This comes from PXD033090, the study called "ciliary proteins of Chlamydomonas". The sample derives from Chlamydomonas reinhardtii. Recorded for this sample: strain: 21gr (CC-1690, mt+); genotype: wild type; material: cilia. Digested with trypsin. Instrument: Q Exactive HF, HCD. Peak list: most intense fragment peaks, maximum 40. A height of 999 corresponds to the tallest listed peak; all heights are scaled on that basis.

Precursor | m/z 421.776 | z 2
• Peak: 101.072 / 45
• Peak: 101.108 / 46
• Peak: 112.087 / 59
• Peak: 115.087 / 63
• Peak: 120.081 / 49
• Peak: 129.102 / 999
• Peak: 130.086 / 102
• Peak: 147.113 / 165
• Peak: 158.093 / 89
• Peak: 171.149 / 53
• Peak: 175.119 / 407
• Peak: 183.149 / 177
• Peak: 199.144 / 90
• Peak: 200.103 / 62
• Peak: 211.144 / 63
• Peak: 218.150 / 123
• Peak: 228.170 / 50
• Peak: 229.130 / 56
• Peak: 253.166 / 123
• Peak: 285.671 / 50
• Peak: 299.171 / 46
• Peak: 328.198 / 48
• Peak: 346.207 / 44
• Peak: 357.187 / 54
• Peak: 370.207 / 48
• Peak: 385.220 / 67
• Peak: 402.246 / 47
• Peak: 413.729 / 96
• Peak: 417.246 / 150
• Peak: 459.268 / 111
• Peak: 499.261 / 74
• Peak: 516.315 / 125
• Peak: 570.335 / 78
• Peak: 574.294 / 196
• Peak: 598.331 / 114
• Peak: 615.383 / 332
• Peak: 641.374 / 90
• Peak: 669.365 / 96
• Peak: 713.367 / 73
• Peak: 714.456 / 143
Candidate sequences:
1. KVVVAQAK | 99%
Modified residues: none; Molecular formula: C38H71N11O10; Calculated monoisotopic mass: 841.5385 Da; Intensity explained: 52%; Bond coverage: 7 of 7; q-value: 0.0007; Observed mass: 841.537 Da
Annotation:
101.072  immonium Q
101.108  a1
129.102  y1-H2O
130.086  y1-NH3
147.113  y1
211.144  b2-NH3
218.150  y2
228.170  b2
299.171  internal VAQ
328.198  y3-H2O
346.207  y3
370.207  internal VAQA
417.246  y4
516.315  y5
615.383  y6
714.456  y7